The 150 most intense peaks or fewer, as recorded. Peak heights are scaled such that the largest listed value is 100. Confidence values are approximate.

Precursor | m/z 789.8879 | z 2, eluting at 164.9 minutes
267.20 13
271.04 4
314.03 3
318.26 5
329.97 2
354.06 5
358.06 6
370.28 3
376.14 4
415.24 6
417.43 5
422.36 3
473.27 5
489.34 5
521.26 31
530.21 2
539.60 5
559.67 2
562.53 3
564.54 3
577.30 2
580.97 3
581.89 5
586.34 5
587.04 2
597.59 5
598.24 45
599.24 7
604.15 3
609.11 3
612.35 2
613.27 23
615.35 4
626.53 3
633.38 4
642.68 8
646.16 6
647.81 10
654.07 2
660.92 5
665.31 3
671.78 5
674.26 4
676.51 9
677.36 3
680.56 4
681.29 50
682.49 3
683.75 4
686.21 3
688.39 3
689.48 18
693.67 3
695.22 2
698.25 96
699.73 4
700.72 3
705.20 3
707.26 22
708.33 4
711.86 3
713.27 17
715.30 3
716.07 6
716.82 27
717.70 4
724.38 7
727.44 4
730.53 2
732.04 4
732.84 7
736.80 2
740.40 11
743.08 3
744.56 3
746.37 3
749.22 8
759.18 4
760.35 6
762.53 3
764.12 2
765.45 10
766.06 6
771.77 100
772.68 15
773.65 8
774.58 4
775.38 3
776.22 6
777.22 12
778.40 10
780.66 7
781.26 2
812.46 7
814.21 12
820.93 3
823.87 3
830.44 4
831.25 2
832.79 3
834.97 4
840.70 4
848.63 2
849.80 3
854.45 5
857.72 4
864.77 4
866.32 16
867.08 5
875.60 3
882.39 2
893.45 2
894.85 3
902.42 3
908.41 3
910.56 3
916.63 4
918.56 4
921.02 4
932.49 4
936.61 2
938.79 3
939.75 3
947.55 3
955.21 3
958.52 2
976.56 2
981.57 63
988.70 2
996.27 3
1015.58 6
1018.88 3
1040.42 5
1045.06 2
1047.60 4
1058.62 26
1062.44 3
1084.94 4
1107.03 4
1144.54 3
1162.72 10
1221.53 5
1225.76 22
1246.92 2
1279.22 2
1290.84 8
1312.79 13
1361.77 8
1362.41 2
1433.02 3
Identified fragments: y2 at 267.20 | b2 at 521.26 | y5 at 598.24 | y5 isotope at 599.24 | y6 at 713.27 | b4 at 765.45 | y7 at 814.21 | b5 at 866.32 | b6 at 981.57 | y9 at 1058.62 | y10 at 1221.53 | b8 at 1225.76 | b9 at 1312.79
Rank 1: [TMT6plex]-QYPFTDPFSTF
Estimated confidence: very strong
Alternatives: none found
Mods: a TMT 6/10/11-plex tag on the N-terminus
Formula: C74[13C]4H104N13[15N]O21
Precursor error: +0.5 ppm
Bonds covered: 7 of 10
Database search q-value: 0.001
Measured neutral mass: 1577.761 Da
Cleavage: one end was not made by the enzyme

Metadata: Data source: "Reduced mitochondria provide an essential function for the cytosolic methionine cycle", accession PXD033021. The sample analysed here came from Paratrimastix pyriformis. Sample conditions: material: cells; tmt channels: differential centrifugation subcellular fractions (LOPIT). Protein digestion was performed with trypsin. Mass spectrometer Orbitrap Fusion, fragmentation CID. Low-resolution MS/MS; allow 0.5 m/z on fragment masses.